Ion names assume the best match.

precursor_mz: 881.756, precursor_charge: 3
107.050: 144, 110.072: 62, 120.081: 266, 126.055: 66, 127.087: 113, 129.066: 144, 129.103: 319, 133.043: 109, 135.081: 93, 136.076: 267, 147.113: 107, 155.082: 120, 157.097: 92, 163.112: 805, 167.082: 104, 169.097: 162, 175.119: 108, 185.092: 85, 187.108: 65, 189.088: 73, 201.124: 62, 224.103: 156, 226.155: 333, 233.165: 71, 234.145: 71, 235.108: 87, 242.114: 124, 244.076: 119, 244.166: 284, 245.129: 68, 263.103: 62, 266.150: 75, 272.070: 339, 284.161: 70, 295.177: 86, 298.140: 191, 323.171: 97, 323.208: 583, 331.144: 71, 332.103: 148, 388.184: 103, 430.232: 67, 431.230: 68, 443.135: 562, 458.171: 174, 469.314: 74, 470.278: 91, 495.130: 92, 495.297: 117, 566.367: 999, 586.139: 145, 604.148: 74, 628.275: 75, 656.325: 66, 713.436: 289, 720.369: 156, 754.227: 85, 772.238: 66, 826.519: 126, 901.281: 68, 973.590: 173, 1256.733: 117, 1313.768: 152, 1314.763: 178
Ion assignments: 147.11 y1+, 244.17 y2+, 469.31 y4+, 566.37 y5+, 713.44 y6+, 826.52 y7+, 973.59 y8+, 1256.73 y11+, 1313.77 y12+, 604.15 b5+, 772.24 b7+, 901.28 b8+, 129.10 y1-H2O+, 226.16 y2-H2O+, 272.07 b2-H2O+, 586.14 b5-H2O+, 754.23 b7-H2O+, 224.10 int GPS-H2O, 242.11 int GPS, 266.15 int PSV-H2O, 284.16 int PSV, 298.14 int PAE, 323.21 int PPK, 331.14 int C(cam)LG, 431.23 int PSVF, 458.17 int C(cam)PAE, 470.28 int FPPK, 628.28 int PAEC(cam)LG, 120.08 imm(F), 133.04 imm(C(cam)), 1314.76 y12+ isotope
Putative peptide: EC(cam)N(-nh3)GC(cam)PAEC(cam)LGVGPSVFIFPPKPK, moderate
Precursor neutral mass: 2642.246 Da

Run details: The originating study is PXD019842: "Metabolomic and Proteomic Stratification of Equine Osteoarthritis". The sample analysed here came from Equus caballus. Sample details: material: synovial fluid; extract: native (no depletion). Digest: trypsin. Acquired on Q Exactive.